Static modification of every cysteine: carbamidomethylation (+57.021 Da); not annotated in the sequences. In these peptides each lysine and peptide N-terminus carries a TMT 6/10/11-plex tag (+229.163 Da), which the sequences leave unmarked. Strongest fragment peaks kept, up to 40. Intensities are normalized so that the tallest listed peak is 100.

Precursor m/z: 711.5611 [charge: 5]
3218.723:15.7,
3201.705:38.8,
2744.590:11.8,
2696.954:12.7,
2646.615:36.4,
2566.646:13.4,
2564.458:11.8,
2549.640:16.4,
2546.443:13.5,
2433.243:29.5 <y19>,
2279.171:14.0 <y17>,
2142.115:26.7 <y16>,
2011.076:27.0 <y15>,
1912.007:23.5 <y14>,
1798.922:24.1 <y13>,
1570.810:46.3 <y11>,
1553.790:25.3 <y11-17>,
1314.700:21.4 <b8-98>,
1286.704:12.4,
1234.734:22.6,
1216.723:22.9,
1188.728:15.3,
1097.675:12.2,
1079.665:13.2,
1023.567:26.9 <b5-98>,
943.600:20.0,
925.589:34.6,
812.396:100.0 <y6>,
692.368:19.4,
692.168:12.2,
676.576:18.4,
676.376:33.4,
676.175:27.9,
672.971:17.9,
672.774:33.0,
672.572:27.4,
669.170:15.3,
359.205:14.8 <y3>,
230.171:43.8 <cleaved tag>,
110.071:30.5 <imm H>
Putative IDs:
1. IS[Phospho]SKS[Phospho]PGHMVILDQTKGDHCRPSR, 50%
2. ISS[Phospho]KS[Phospho]PGHMVILDQTKGDHCRPSR, 35%
3. something unlisted, 15%
Same sequence; the site is what is uncertain.
Organism: Homo sapiens

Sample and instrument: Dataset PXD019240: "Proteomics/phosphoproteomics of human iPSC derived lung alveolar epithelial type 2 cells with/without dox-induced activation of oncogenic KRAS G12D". The sample was taken from Homo sapiens. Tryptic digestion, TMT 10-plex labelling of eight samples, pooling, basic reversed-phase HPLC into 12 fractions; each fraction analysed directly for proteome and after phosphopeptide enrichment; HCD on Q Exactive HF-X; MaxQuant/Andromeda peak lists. The sample: strain: iPSC line with NKX2-1 GFP and SFTPC tdTomato reporters; material: iPSC-derived alveolar epithelial type 2 cells; genotype: doxycycline-inducible KRAS G12D in AAVS1; extract: phosphopeptide enrichment; tmt mix: doxycycline vs vehicle. Proteins were subjected to digestion with trypsin. The measurements were made on Q Exactive HF-X. Charge deconvolution was applied to those fragments whose charge was readable.